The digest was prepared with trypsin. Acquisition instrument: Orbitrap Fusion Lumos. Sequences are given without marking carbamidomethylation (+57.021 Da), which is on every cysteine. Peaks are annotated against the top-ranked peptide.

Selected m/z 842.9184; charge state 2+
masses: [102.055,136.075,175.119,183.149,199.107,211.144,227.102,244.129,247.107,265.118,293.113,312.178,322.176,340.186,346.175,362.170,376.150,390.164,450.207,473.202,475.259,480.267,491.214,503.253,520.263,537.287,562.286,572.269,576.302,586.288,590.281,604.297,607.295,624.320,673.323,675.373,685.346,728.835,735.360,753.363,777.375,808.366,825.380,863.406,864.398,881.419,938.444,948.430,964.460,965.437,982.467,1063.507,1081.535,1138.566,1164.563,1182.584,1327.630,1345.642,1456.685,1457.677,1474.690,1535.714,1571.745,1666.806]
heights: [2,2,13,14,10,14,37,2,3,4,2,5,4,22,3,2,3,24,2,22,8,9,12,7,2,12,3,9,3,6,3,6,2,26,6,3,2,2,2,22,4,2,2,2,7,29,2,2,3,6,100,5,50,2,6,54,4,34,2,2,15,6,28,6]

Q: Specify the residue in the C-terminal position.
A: The residue is arginine (R).

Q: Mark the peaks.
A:
  102.055 immonium E
  136.075 immonium Y
  175.119 y1
  183.149 a2
  199.107 int. PE-CO
  211.144 b2
  227.102 int. PE
  247.107 int. YT-H2O
  265.118 int. YT
  293.113 int. EY
  312.178 y2
  322.176 b3-H2O
  340.186 b3
  390.164 int. PEY
  480.267 y4
  491.214 int. PEYT
  503.253 b4
  520.263 y5-NH3
  537.287 y5
  576.302 a5
  586.288 b5-H2O
  590.281 int. PEYTV
  604.297 b5
  607.295 y6-NH3
  624.320 y6
  673.323 y12²⁺
  753.363 y7
  777.375 y14-H2O²⁺
  863.406 y8-H2O
  864.398 y8-NH3
  881.419 y8
  964.460 y9-H2O
  965.437 y9-NH3
  982.467 y9
  1081.535 y10
  1164.563 y11-H2O
  1182.584 y11
  1327.630 y12-H2O
  1345.642 y12
  1456.685 y13-H2O
  1457.677 y13-H2O M+1
  1474.690 y13
  1571.745 y14

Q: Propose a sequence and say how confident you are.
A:
1. LPEYTVTQESGPAHR: confident

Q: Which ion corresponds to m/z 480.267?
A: At m/z 480.267 the ion is y4, which denotes the last 4 residues (PAHR), charge 1+.

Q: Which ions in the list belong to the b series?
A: b2, b3, b4 and b5.

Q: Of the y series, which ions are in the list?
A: y1, y2, y4, y5, y6, y7, y8, y9, y10, y11, y12, y13 and y14.

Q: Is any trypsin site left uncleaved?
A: None present.